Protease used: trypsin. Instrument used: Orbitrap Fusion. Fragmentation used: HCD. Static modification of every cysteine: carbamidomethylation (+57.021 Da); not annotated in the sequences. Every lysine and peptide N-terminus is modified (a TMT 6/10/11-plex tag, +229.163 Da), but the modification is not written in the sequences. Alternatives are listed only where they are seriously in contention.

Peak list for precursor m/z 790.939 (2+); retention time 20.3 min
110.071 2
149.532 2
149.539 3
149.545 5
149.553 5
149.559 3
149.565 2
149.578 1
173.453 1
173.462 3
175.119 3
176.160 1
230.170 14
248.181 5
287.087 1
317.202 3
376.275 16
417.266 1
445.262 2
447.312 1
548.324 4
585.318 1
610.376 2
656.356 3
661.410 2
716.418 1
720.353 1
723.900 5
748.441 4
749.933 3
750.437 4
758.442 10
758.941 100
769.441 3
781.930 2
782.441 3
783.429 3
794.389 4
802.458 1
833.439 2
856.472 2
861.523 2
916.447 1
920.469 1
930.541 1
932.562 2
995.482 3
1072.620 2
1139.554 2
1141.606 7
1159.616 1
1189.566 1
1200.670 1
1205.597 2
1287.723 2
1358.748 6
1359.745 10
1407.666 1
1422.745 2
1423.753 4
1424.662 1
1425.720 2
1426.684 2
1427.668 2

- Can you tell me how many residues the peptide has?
  11 residues long.

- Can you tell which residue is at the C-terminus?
  Lysine, K.

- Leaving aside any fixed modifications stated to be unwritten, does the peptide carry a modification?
  Yes, the peptide has oxidation on M4.

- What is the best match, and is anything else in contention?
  {"SQGM(+15.99)ALSLGDK": "near certain"}

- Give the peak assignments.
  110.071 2 unknown
149.532 2 unknown
149.539 3 unknown
149.545 5 unknown
149.553 5 unknown
149.559 3 unknown
149.565 2 unknown
149.578 1 unknown
173.453 1 unknown
173.462 3 unknown
175.119 3 unknown
176.160 1 unknown
230.170 14 intact tag
248.181 5 unknown
287.087 1 unknown
317.202 3 b1
376.275 16 y1
417.266 1 a2
445.262 2 b2
447.312 1 unknown
548.324 4 y3
585.318 1 b4-CH4SO
610.376 2 unknown
656.356 3 b5-CH4SO
661.410 2 y4
716.418 1 unknown
720.353 1 b5
723.900 5 unknown
748.441 4 y5
749.933 3 unknown
750.437 4 unknown
758.442 10 unknown
758.941 100 p-CH4SO 2+
769.441 3 b6-CH4SO
781.930 2 p-H2O 2+
782.441 3 unknown
783.429 3 unknown
794.389 4 unknown
802.458 1 unknown
833.439 2 b6
856.472 2 b7-CH4SO
861.523 2 y6
916.447 1 unknown
920.469 1 b7
930.541 1 unknown
932.562 2 y7
995.482 3 unknown
1072.620 2 y9-CH4SO
1139.554 2 unknown
1141.606 7 b10-CH4SO
1159.616 1 unknown
1189.566 1 unknown
1200.670 1 y10-CH4SO
1205.597 2 b10
1287.723 2 unknown
1358.748 6 unknown
1359.745 10 unknown
1407.666 1 unknown
1422.745 2 unknown
1423.753 4 unknown
1424.662 1 unknown
1425.720 2 unknown
1426.684 2 unknown
1427.668 2 unknown

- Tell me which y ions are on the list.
  y1, y3, y4, y5, y6 and y7.

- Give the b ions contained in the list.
  b1, b2, b5, b6, b7 and b10.

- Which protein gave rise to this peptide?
  Coatomer subunit beta (COPB1, P53618), residues 933 to 943.